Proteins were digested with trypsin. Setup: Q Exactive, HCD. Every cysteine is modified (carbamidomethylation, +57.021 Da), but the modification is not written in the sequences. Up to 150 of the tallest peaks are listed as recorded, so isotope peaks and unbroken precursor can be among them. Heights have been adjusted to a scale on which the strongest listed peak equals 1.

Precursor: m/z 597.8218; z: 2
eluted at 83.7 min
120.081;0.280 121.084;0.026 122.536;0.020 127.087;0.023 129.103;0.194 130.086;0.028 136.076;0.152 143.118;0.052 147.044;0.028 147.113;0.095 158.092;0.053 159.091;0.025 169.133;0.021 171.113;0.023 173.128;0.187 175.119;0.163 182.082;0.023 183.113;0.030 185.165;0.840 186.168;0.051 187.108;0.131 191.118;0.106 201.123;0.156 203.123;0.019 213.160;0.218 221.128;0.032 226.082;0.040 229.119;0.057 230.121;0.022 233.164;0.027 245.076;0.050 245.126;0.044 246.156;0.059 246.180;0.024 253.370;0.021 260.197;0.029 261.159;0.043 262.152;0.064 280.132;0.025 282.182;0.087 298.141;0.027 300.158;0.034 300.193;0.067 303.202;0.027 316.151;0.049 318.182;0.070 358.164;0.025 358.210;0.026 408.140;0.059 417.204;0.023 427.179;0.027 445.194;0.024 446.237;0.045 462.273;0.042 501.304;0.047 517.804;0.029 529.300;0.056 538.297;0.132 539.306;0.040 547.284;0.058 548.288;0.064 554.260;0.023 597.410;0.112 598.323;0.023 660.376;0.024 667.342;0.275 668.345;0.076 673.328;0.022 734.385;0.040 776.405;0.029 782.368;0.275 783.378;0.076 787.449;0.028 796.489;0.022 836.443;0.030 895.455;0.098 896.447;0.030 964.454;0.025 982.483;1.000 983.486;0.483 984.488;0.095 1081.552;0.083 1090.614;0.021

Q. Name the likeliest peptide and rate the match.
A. LVSLDEYISR
Certainty: 0.99
Competing matches: none close

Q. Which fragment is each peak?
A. 136.076: immonium Y; 158.092: y1-NH3; 173.128: internal SL-CO; 175.119: y1; 183.113: internal SL-H2O; 185.165: a2; 186.168: a2 iso1; 187.108: internal VS; 201.123: internal SL; 213.160: b2; 229.119: internal LD; 230.121: internal LD iso1; 245.076: internal DE; 245.126: y2-NH3; 262.152: y2; 282.182: b3-H2O; 298.141: internal SLD-H2O; 300.193: b3; 316.151: internal SLD; 358.210: y3-NH3; 408.140: internal DEY; 445.194: internal SLDE; 538.297: y4; 539.306: y4 iso1; 667.342: y5; 668.345: y5 iso1; 782.368: y6; 783.378: y6 iso1; 895.455: y7; 982.483: y8; 983.486: y8 iso1; 984.488: y8 iso2; 1081.552: y9